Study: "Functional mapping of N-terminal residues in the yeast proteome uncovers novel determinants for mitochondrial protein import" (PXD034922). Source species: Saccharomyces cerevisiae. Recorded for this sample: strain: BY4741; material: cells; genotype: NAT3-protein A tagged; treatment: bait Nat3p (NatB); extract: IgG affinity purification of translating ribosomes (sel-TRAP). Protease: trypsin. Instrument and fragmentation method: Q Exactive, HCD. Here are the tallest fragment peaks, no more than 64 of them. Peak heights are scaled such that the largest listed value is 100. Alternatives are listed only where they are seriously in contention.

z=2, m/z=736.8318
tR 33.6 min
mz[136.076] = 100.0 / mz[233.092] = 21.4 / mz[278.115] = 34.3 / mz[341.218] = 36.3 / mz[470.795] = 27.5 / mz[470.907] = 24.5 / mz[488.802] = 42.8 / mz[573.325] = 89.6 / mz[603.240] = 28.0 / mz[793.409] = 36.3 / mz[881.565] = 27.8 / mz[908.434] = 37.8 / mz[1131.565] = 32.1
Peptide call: YNSAEDGYPDTLK
Est. probability: 90%
PTMs: none
Formula: C64H93N15O25
Calculated mass: 1471.6467 Da
Backbone bonds with an ion: 4 of 12
Source protein: N-terminal acetyltransferase B complex catalytic subunit NAT3 (NAT3, Q06504)
Observed mass: 1471.649 Da
Peptide ends: one end was not made by the enzyme
Annotation: 136.076 = Y immonium | 573.325 = y5 | 908.434 = y8 | 793.409 = y7 | 278.115 = b2